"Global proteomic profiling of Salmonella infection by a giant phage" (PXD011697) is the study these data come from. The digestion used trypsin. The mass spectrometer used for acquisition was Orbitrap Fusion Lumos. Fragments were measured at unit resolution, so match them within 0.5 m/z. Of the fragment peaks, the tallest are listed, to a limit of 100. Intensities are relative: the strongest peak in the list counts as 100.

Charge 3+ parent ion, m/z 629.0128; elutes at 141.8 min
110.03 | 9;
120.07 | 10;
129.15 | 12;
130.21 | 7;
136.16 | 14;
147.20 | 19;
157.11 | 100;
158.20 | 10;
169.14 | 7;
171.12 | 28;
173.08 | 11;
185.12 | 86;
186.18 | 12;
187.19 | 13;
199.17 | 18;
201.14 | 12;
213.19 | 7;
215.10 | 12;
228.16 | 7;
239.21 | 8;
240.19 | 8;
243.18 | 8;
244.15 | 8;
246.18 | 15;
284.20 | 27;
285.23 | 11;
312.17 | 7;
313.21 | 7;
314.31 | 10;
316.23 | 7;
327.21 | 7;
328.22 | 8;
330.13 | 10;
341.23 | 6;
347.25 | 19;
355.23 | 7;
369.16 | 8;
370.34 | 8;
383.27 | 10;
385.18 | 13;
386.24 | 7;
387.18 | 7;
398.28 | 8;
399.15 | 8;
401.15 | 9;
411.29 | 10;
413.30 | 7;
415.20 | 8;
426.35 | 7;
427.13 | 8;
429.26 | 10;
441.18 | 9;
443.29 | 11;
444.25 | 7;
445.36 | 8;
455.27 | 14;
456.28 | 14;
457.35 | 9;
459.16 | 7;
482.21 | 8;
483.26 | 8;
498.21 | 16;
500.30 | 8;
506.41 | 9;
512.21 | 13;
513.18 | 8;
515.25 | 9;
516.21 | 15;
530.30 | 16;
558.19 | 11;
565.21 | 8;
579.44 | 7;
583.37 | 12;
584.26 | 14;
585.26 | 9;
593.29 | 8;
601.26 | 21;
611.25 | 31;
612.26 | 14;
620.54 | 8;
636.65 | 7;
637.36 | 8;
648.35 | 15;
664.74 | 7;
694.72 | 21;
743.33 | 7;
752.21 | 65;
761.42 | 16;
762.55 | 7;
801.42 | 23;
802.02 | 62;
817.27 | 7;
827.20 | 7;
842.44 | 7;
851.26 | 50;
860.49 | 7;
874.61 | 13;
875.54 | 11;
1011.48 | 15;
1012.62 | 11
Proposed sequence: ALVVDDNFHLLGMITVK
Certainty: firm, 99%
Modifications: none
Chemical formula: C86H141N21O24S
Matched intensity: 40%
Bonds covered: 11 of 16
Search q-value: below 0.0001
Precursor neutral mass: 1884.017 Da
Order not shown by the fragments: A1-L2, N7-H9, G12-I14
Fragment ions:
- imm. H, 110.03
- imm. F, 120.07
- y1, 147.20
- a2, 157.11
- b2, 185.12
- y2-H2O, 228.16
- y2, 246.18
- b3, 284.20
- y3, 347.25
- b4, 383.27
- y4-NH3, 443.29
- b5, 498.21
- y9++ or b9++, 506.41
- y11++, 637.36
- y6, 648.35
- y13++, 752.21
- y7, 761.42
- y7 isotope, 762.55
- y14++, 801.42
- y15++, 851.26
- y8, 874.61
- b9, 1011.48
- b9 isotope, 1012.62